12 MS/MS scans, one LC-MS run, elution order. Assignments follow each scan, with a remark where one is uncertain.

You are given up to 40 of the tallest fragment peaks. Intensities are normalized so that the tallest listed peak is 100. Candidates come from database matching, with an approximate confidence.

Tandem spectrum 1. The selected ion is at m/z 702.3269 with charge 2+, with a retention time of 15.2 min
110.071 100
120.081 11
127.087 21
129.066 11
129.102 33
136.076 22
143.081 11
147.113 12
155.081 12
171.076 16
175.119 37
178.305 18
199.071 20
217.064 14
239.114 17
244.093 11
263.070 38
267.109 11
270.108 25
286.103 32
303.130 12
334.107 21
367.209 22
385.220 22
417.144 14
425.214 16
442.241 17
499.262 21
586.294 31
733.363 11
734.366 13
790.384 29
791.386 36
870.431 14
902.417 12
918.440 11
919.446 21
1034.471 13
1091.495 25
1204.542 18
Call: M[Oxidation]DATVNELEHTK 0.90
Ions assigned:
immonium H 110.071
y1-H2O 129.102
y1 147.113
b2-CH4SO 199.071
b2 263.070
b3-CH4SO 270.108
b3 334.107
y3-H2O 367.209
y3 385.220
b4-H2O 417.144
y7 870.431

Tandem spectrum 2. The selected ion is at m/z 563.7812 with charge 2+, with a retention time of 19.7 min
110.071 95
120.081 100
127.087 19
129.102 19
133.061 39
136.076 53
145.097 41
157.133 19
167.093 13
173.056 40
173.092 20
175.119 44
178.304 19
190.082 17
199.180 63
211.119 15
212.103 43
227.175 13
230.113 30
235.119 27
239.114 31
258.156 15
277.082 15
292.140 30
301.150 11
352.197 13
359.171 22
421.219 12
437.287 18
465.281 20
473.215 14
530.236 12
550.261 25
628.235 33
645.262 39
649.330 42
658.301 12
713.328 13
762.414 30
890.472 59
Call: TAGALVEYM[Oxidation]R 0.99
Ions assigned:
immonium Y 136.076
a2 145.097
b2 173.092
y1 175.119
b3-H2O 212.103
b3 230.113
y2-CH4SO 258.156
b4 301.150
y3-CH4SO 421.219
y4-CH4SO 550.261
y5-CH4SO 649.330
y5 713.328
y6-CH4SO 762.414
y8-CH4SO 890.472

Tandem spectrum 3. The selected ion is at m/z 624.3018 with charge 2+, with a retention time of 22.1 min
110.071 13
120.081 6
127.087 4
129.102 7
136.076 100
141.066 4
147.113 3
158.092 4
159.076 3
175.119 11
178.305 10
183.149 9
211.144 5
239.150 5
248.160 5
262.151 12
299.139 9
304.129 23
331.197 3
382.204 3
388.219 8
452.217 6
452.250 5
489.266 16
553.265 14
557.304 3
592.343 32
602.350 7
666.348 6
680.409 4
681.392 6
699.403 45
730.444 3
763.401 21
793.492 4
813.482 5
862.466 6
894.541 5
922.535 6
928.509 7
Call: GTYYPLTGM[Oxidation]TK 0.99
Ions assigned:
y1-H2O 129.102
immonium Y 136.076
b2-H2O 141.066
y1 147.113
b2 159.076
PL-CO internal 183.149
PL internal 211.144
y2 248.160
b3-H2O 304.129
y3-CH4SO 331.197
y7 2+ 382.204
y4-CH4SO 388.219
y4 452.217
y5-CH4SO 489.266
y5 553.265
y6-CH4SO 602.350
y6 666.348
y7-CH4SO 699.403
y7 763.401
y8-CH4SO 862.466

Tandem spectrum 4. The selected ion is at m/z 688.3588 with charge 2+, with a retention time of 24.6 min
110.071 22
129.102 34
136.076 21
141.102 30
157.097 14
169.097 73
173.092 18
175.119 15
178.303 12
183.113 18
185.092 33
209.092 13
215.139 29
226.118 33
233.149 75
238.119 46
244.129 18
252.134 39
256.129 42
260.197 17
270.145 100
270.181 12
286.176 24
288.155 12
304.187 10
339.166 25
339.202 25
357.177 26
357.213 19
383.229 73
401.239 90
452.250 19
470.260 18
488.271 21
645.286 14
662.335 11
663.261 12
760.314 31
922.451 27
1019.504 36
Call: DKLPPYTADDLK 0.90
Ions assigned:
y1-H2O 129.102
immonium Y 136.076
b2-H2O 226.118
b2 244.129
y2 260.197
b3-H2O 339.202
b3 357.213
y6 662.335
y8 922.451
y9 1019.504

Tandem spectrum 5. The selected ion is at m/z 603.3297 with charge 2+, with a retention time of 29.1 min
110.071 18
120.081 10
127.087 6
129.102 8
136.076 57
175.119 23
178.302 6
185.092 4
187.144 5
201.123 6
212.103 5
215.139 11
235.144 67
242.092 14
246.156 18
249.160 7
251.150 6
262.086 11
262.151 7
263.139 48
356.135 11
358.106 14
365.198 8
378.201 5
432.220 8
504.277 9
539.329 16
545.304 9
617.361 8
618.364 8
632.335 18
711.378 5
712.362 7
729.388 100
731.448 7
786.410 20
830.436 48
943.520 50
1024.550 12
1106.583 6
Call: VYITPSLGEAR 0.99
Ions assigned:
immonium Y 136.076
y1 175.119
PS internal 185.092
IT-CO internal 187.144
SL internal 201.123
IT internal 215.139
a2 235.144
y2 246.156
b2 263.139
y7 2+ 365.198
YIT internal 378.201
y4 432.220
y5 545.304
y6 632.335
y7-H2O 711.378
y7-NH3 712.362
y7 729.388
y8 830.436
y9 943.520
y10 1106.583

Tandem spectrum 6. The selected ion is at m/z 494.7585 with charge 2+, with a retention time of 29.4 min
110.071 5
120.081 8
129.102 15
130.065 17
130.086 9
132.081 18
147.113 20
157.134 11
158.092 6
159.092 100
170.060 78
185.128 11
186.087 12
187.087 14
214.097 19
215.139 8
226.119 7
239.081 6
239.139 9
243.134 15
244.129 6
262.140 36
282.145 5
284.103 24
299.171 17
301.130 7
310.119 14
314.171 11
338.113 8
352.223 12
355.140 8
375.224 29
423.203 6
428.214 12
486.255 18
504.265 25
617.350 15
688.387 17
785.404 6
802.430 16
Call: WNAIELDK 0.99
Ions assigned:
y1-H2O 129.102
y1-NH3 130.086
y1 147.113
AI-CO internal 157.134
NA-CO internal 158.092
immonium W 159.092
AI internal 185.128
NA internal 186.087
IE-CO internal 215.139
IE internal 243.134
y2-H2O 244.129
y2 262.140
b2-NH3 284.103
NAI internal 299.171
b2 301.130
AIE internal 314.171
b3-NH3 355.140
y3 375.224
NAIE internal 428.214
y4-H2O 486.255
y4 504.265
y5 617.350
y6 688.387
y7-NH3 785.404
y7 802.430

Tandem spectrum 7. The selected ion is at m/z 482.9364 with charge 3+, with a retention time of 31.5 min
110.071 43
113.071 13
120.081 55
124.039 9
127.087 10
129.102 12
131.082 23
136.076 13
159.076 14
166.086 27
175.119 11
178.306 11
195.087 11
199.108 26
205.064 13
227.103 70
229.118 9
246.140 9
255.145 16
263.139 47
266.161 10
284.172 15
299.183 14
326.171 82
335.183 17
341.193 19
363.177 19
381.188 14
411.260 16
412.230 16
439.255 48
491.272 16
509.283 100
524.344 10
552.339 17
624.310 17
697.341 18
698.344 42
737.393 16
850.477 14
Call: GTPEVIILDPAGHK 0.99
Ions assigned:
immonium H 110.071
y1-H2O 129.102
a2 131.082
b2 159.076
y5 2+ 255.145
y2-H2O 266.161
y2 284.172
PEV internal 326.171
y3 341.193
PAGH internal 363.177
y4 412.230
PEVI internal 439.255
y5 509.283
PEVII internal 552.339
y6 624.310
y7 737.393
y8 850.477

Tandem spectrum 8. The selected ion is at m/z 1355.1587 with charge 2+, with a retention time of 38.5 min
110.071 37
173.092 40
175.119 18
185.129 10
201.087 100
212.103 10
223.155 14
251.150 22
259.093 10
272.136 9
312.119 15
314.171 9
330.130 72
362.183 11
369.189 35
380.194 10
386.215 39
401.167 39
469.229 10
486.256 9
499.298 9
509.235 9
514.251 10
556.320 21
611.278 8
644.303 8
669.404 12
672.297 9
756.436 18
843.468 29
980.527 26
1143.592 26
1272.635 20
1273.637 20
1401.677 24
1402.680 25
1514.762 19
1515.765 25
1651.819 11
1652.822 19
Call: AEEALASGSELHLEEYHSSLGLPNR 0.99
Ions assigned:
immonium H 110.071
a2 173.092
y1 175.119
AL internal 185.129
b2 201.087
PN internal 212.103
LH-CO internal 223.155
LH internal 251.150
EE internal 259.093
y2-NH3 272.136
b3-H2O 312.119
EAL internal 314.171
b3 330.130
ELH-H2O internal 362.183
y3-NH3 369.189
ELH internal 380.194
y3 386.215
b4 401.167
a5 486.256
y4 499.298
HLEE internal 509.235
b5 514.251
y5 556.320
y6 669.404
y7 756.436
y8 843.468
y9 980.527
y10 1143.592
y11 1272.635
y11 isotope 1273.637
y12 1401.677
y12 isotope 1402.680
y13 1514.762
y13 isotope 1515.765
y14 1651.819
y14 isotope 1652.822

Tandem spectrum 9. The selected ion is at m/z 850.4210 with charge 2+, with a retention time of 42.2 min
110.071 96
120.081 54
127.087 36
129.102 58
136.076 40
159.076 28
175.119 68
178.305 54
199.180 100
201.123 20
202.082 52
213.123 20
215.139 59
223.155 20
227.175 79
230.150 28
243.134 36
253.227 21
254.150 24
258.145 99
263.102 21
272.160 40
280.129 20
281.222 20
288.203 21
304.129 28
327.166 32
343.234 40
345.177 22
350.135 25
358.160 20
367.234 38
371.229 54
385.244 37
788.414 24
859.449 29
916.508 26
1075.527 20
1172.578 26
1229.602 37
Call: IEDLGPSEAELELER 0.99
Ions assigned:
y1 175.119
a2 215.139
b2 243.134
b3 358.160
y6 788.414
y7 859.449
y9 1075.527
y10 1172.578
y11 1229.602

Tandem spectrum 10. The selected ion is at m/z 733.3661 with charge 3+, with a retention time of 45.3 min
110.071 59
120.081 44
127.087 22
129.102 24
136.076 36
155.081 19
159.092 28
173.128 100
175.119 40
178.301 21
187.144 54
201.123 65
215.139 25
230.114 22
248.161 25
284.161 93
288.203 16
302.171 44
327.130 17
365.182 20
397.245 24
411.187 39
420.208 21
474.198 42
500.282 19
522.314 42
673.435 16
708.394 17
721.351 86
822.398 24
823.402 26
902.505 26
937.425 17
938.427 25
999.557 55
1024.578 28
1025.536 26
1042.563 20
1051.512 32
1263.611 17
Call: LNPPTDPLSPEAEEWPHIR 0.90
Ions assigned:
immonium H 110.071
immonium W 159.092
y1 175.119
y2 288.203
y4 522.314
y5 708.394
y10 1263.611

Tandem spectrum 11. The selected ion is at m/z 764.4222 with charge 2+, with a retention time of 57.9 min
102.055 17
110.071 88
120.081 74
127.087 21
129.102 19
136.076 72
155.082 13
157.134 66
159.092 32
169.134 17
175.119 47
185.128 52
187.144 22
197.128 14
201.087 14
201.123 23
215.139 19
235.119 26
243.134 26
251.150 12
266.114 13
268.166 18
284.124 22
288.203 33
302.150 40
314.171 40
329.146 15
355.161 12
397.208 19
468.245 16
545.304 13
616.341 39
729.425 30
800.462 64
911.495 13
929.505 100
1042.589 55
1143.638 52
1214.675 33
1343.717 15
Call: ALEATIEAIAQEIR 0.99
Ions assigned:
immonium E 102.055
a2 157.134
y1 175.119
b2 185.128
TI-CO internal 187.144
TI-H2O internal 197.128
EA internal 201.087
TI internal 215.139
LE internal 243.134
y2 288.203
b3 314.171
AQE internal 329.146
b5-H2O 468.245
y4 545.304
y5 616.341
y6 729.425
y7 800.462
y8-H2O 911.495
y8 929.505
y9 1042.589
y10 1143.638
y11 1214.675
y12 1343.717

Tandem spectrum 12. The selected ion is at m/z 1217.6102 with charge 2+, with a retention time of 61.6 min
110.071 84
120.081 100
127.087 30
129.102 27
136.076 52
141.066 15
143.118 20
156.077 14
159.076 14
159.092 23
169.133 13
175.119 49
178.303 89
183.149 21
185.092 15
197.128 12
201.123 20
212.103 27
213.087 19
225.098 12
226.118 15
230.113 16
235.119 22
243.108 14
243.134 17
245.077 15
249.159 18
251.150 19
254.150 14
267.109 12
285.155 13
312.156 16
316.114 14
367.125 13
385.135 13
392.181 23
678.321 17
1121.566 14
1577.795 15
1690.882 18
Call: ASAEDASIIQTQVTELVTSWER 0.60
Ions assigned:
b2-H2O 141.066
b2 159.076
immonium W 159.092
y1 175.119
b3-H2O 212.103
b3 230.113
y5 678.321

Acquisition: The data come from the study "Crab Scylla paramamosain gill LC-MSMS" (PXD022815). The sample was prepared from Scylla paramamosain. Gill proteins extracted with 8 M urea and sonication, cleaned up, separated by SDS-PAGE in five fractions, in-gel trypsin digestion, fractions pooled; C18 nanoLC with 194 min gradient on Orbitrap Fusion Lumos, DDA HCD; MaxQuant LFQ. The enzyme used for digestion was trypsin. Measured on Orbitrap Fusion Lumos (HCD).